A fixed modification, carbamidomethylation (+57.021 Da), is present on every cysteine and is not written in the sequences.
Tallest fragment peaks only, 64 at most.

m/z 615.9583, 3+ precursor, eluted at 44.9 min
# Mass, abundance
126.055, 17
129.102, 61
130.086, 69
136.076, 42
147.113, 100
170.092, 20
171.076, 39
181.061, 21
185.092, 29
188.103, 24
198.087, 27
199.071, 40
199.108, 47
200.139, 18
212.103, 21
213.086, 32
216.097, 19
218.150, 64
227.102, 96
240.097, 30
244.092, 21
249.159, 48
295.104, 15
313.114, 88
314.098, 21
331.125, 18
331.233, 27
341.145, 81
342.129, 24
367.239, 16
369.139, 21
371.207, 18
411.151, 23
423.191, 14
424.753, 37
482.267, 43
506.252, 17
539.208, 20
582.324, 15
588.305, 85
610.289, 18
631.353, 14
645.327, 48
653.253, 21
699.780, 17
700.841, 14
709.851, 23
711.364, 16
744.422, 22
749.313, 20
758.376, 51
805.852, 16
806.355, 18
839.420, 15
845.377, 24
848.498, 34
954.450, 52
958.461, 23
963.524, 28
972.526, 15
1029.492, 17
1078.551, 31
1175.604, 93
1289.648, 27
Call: QSDPENPDN(+0.98)DRFVLAK 99%
Modified residues: deamidation on N9
Formula: C78H120N22O30
Intensity explained: 76%
Matched peaks:
147.113: y1
218.150: y2
331.233: y3
367.239: y6++
848.498: y7
424.753: y7++
963.524: y8
482.267: y8++
1078.551: y9
1175.604: y10
588.305: y10++
1289.648: y11
645.327: y11++
709.851: y12++
758.376: y13++
216.097: b2
331.125: b3
129.102: y1-H2O
130.086: y1-NH3
200.139: y2-H2O
700.841: y12-H2O++
198.087: b2-H2O
199.071: b2-NH3
313.114: b3-H2O
314.098: b3-NH3
411.151: b4-NH3
539.208: b5-H2O
653.253: b6-H2O
699.780: b12-H2O++
749.313: b13-H2O++
805.852: b14-H2O++
806.355: b14-NH3++
188.103: a2
610.289: parent-NH3+++
185.092: int DP-CO
199.108: int PE-CO
212.103: int NP
213.086: int DP
227.102: int PE
244.092: int EN
341.145: int PEN
342.129: int DPE

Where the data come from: Material from Homo sapiens was analysed. The digesting enzyme was trypsin. Fragmentation: HCD.